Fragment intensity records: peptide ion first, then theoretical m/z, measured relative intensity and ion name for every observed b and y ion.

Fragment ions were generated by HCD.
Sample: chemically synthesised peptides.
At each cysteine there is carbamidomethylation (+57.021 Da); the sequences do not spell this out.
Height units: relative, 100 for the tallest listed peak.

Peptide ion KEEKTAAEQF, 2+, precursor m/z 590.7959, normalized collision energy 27
166.086	23	y1
258.145	6	b2
294.145	32	y2
379.706	3	b7++
387.187	12	b3
423.187	5	y3
444.227	18	b8++
508.256	100	b9++
515.282	15	b4
565.262	5	y5
616.330	7	b5
666.309	5	y6
687.367	12	b6
758.404	28	b7
794.404	5	y7
887.447	54	b8
923.447	16	y8
1015.505	13	b9
1052.490	22	y9

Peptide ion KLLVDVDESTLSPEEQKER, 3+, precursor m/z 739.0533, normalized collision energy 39
175.119	46	y1
242.186	7	b2
304.162	12	y2
345.182	1	y5++
355.270	15	b3
392.234	1	b7++
409.704	3	y6++
432.257	14	y3
454.339	18	b4
458.230	31	y7++
501.746	8	y8++
560.315	30	y4
569.366	19	b5
668.434	15	b6
689.358	44	y5
783.461	24	b7
818.400	31	y6
881.411	1	y15++
912.504	10	b8
915.453	100	y7
999.536	5	b9
1002.485	59	y8
1100.583	6	b10
1115.569	16	y9
1216.617	5	y10
1303.649	5	y11

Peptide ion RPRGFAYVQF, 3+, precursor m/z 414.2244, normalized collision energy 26
166.086	56	y1
294.145	2	y2
343.198	9	b6++
424.730	92	b7++
474.264	100	b8++
538.293	84	b9++
627.314	7	y5
848.453	7	b7
947.521	3	b8

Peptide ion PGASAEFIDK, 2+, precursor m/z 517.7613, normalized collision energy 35
147.113	46	y1
155.081	84	b2
226.119	54	b3
262.140	58	y2
313.151	13	b4
375.224	26	y3
384.188	9	b5
513.230	19	b6
522.292	28	y4
651.335	15	y5
660.299	20	b7
722.372	18	y6
773.383	5	b8
809.404	34	y7
880.441	31	y8
888.410	6	b9
937.463	100	y9

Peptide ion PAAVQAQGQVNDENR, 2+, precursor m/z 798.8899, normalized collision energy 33
169.097	40	b2
175.119	7	y1
240.134	100	b3
289.162	15	y2
339.203	34	b4
418.204	20	y3
467.261	14	b5
533.231	8	y4
538.298	12	b6
647.274	20	y5
666.357	7	b7
723.378	2	b8
746.343	16	y6
851.437	3	b9
874.401	7	y7
931.423	61	y8
1059.481	40	y9
1130.518	54	y10
1258.577	43	y11
1357.646	19	y12
1428.683	12	y13
1499.720	3	y14